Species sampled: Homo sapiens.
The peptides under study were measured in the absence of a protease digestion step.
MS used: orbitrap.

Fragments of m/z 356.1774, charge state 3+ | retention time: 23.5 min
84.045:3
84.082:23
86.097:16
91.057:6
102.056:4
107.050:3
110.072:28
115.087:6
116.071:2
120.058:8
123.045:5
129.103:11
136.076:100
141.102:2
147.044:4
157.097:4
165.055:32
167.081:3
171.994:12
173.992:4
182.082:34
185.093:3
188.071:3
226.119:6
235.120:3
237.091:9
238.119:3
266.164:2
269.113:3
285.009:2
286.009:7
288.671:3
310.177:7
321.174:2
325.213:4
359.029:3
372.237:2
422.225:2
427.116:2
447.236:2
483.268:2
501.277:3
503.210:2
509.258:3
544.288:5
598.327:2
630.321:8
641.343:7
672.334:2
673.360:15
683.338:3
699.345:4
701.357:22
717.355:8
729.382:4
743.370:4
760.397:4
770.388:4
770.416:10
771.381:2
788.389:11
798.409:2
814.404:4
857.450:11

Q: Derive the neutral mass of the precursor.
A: 1065.510 Da, calculated as (m/z − 1.00728) × 3.

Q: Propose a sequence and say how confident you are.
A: {"RSKEEAPSY": "firm"}

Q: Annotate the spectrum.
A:
- 182.082: y1
- 269.113: y2
- 372.237: b3
- 501.277: b4
- 630.321: b5
- 701.357: b6
- 798.409: b7
- 483.268: b4-H2O
- 673.360: a6
- 770.416: a7
- 84.045: Imm-E-H2O
- 84.082: Imm-K-NH3
- 102.056: Imm-E
- 136.076: Imm-Y

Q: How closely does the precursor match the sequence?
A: The theoretical m/z is 356.1770, which gives an error of +1.2 ppm.

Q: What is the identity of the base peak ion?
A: At m/z 136.076: Imm-Y, corresponding to the immonium ion of tyrosine.